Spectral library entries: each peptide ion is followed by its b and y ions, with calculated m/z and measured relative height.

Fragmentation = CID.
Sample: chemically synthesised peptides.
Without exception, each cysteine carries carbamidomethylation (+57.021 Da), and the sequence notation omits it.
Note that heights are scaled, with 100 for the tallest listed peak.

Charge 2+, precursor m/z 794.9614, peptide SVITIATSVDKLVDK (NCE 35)
262.1397 9 y2
300.1918 4 b3
361.2082 7 y3
401.2395 11 b4
452.2609 2 y8++
474.2922 13 y4
502.7848 2 y9++
514.3235 4 b5
538.3033 5 y10++
558.3190 2 b11++
585.3607 8 b6
594.8453 13 y11++
602.3872 30 y5
645.3692 20 y12++
664.3952 3 b13++
686.4083 4 b7
701.9112 48 y13++
717.4141 12 y6
721.9087 3 b14++
751.4454 5 y14++
773.4404 9 b8
816.4825 14 y7
872.5088 1 b9
903.5146 34 y8
987.5357 5 b10
1004.5623 60 y9
1075.5994 100 y10
1115.6306 3 b11
1188.6835 22 y11
1228.7147 12 b12
1289.7311 21 y12
1327.7832 20 b13
1402.8152 4 y13
1442.8101 17 b14

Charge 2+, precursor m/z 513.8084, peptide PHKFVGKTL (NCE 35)
233.1496 21 y2
235.1190 80 b2
361.2445 6 y3
363.2139 17 b3
396.7525 3 y7++
397.7372 100 b7++
418.2660 20 y4
448.2610 85 b8++
465.2820 70 y8++
609.3508 19 b5
664.4028 37 y6
666.3722 9 b6
792.4978 76 y7
794.4672 37 b7
895.5148 1 b8
929.5567 5 y8

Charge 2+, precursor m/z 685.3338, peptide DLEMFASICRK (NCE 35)
229.1183 17 b2
303.2139 5 y2
358.1609 36 b3
367.7025 2 y6++
441.2367 9 y7++
463.2446 24 y3
489.2014 16 b4
506.7570 43 y8++
571.2783 37 y9++
576.3286 27 y4
627.8203 100 y10++
636.2698 13 b5
663.3607 74 y5
707.3069 7 b6
734.3978 96 y6
794.3389 4 b7
881.4662 90 y7
1012.5067 38 y8
1141.5493 13 y9
1223.5547 7 b10

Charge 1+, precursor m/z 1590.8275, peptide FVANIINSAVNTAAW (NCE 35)
545.3082 10 b5
658.3923 14 b6
732.3675 5 y7
772.4352 24 b7
819.3995 10 y8
859.4672 24 b8
930.5043 38 b9
933.4424 33 y9
1029.5728 81 b10
1046.5265 19 y10
1143.6157 43 b11
1159.6106 5 y11
1244.6633 48 b12
1273.6536 29 y12
1315.7004 62 b13
1344.6907 10 y13
1386.7375 100 b14
1443.7590 5 y14

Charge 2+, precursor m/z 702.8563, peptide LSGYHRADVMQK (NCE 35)
258.1448 13 b3
275.1714 8 y2
393.2063 4 b7++
406.2119 19 y3
421.2082 1 b4
450.7198 10 b8++
492.7558 8 y8++
500.2540 17 b9++
505.2803 61 y4
558.2671 8 b5
565.7742 27 b10++
574.2875 25 y9++
602.7982 26 y10++
620.3073 15 y5
629.8035 95 b11++
646.3142 25 y11++
691.3444 8 y6
714.3682 7 b6
785.4053 6 b7
847.4454 13 y7
900.4323 100 b8
984.5043 13 y8
999.5007 39 b9
1130.5411 53 b10
1147.5677 1 y9
1204.5891 3 y10
1258.5997 20 b11

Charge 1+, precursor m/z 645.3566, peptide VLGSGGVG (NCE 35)
213.1598 1 b2
289.1506 2 y4
357.2133 4 b4
376.1827 4 y5
414.2347 5 b5
433.2041 29 y6
471.2562 18 b6
546.2882 5 y7
570.3246 100 b7

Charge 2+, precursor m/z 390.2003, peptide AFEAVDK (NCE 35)
147.1128 1 y1
219.1128 38 b2
262.1397 4 y2
348.1554 6 b3
354.6818 8 y6++
361.2082 5 y3
419.1925 4 b4
432.2453 23 y4
518.2609 2 b5
561.2878 100 y5
633.2878 2 b6
708.3563 5 y6

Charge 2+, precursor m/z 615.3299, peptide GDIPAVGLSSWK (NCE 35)
286.1397 7 b3
333.1921 1 y2
383.1925 1 b4
420.2242 7 y3
454.2296 3 b5
472.7636 100 y9++
507.2562 11 y4
529.3057 8 y10++
553.2980 14 b6
620.3402 1 y5
677.3617 25 y6
723.4036 7 b8
776.4301 8 y7
810.4356 5 b9
847.4672 5 y8
944.5200 56 y9
1083.5470 2 b11

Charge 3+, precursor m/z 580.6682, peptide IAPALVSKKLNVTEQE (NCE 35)
185.1284 5 b2
506.2093 1 y4
565.3708 3 b6
617.8977 5 b12++
668.4216 1 b13++
694.3932 1 y12++
732.9429 11 b14++
778.4381 100 y14++
796.9722 44 b15++
813.9567 5 y15++

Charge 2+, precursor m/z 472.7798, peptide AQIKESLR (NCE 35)
175.1190 8 y1
200.1030 62 b2
285.6659 1 b5++
288.2030 3 y2
313.1870 17 b3
316.6899 3 y5++
373.2320 33 y6++
375.2350 28 y3
437.2613 13 y7++
441.2820 7 b4
504.2776 65 y4
570.3246 11 b5
632.3726 99 y5
657.3566 3 b6
745.4567 100 y6
770.4407 7 b7
873.5153 1 y7

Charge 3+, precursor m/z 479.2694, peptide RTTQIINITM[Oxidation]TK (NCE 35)
147.1128 2 y1
244.1348 3 b4++
248.1605 4 y2
300.6768 21 b5++
305.1674 4 y5++
357.2189 90 b6++
359.2037 2 b3
362.1889 19 y6++
395.1959 7 y3
414.2403 26 b7++
418.7310 19 y7++
470.7823 60 b8++
487.2623 22 b4
496.2436 55 y4
521.3062 9 b9++
589.8261 5 y10++
594.8239 4 b10++
600.3464 93 b5
609.3276 23 y5
645.3477 8 b11++
713.4304 15 b6
723.3705 100 y6
827.4734 9 b7
836.4546 6 y7

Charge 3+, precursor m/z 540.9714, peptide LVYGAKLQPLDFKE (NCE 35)
213.1598 7 b2
374.6974 3 y6++
376.2231 2 b3
423.2238 3 y3
437.2633 2 b8++
594.8348 1 y10++
599.8452 1 b11++
623.3455 10 y11++
704.8772 100 y12++
748.3876 4 y6
754.4114 2 y13++
873.5193 2 b8

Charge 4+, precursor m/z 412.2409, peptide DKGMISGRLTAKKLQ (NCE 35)
147.0764 2 y1
244.1292 2 b2
260.1605 2 y2
294.1974 2 y5++
301.1506 1 b3
338.8855 1 y9+++
344.7213 3 y6++
345.1680 2 b7++
377.5378 2 b11+++
388.2554 6 y3
401.2633 3 y7++
432.1911 11 b4
449.2710 6 y12+++
462.9344 8 b13+++
468.2781 100 y13+++
500.6291 9 b14+++
507.8246 10 y9++
510.9765 7 y14+++
516.3504 4 y4
530.2844 2 b10++
545.2752 4 b5
551.3406 98 y10++
587.3875 2 y5
607.8826 18 y11++
629.8505 2 b12++

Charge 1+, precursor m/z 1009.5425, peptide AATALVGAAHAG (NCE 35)
355.1725 2 y4
426.2096 1 y5
483.2310 9 y6
527.3188 3 b6
582.2994 5 y7
584.3402 2 b7
655.3774 12 b8
695.3835 2 y8
726.4145 10 b9
766.4206 2 y9
863.4734 64 b10
867.4683 7 y10
934.5105 100 b11
938.5054 1 y11